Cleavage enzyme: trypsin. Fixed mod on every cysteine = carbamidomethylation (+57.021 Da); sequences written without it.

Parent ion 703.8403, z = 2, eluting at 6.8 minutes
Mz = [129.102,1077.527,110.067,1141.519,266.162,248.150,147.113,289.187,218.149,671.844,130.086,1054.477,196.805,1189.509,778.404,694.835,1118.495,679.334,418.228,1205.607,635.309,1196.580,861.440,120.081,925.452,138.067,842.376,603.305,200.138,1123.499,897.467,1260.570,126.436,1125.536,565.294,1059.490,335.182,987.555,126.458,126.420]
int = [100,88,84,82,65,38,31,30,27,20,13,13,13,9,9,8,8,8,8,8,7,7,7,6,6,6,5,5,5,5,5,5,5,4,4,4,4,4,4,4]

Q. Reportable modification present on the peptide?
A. Yes, namely oxidation on M5.

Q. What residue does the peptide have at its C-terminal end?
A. That is lysine (K).

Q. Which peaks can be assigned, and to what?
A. 147.113 is y1 +K, 218.149 is y2 +A, 289.187 is y3 +A, 418.228 is y4 +E, 565.294 is y5 +F, 679.334 is y6 +N, 778.404 is y7 +V, 925.452 is y8 +M(+15.99), 1054.477 is y9 +E, 1141.519 is y10 +S, 635.309 is y11++ +K, 266.162 is b2 +HK, 842.376 is b7, 1118.495 is b9 +FE, 1189.509 is b10 +A, 1260.570 is b11 +A, 129.102 is y1-H2O, 130.086 is y1-NH3, 200.138 is y2-H2O, 861.440 is y8-CH4SO, 1123.499 is y10-H2O, 1205.607 is y11-CH4SO, 248.150 is b2-H2O, 335.182 is b3-H2O, 1125.536 is b10-CH4SO, 671.844 is prec-CH4SO++, 694.835 is prec-H2O++, 120.081 is imm. F

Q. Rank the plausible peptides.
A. HKSEM(+15.99)VNFEAAK (very high)

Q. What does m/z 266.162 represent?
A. m/z 266.162 represents b2, namely the first 2 residues (HK), charge 1+.

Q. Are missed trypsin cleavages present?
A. The missed-cleavage count is 1, with no cut after K2.

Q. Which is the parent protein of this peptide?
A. Coatomer subunit gamma (SMACR_05435, A0A8S8ZPL8), residues 278 to 289.

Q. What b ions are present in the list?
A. b2, b7, b9, b10 and b11.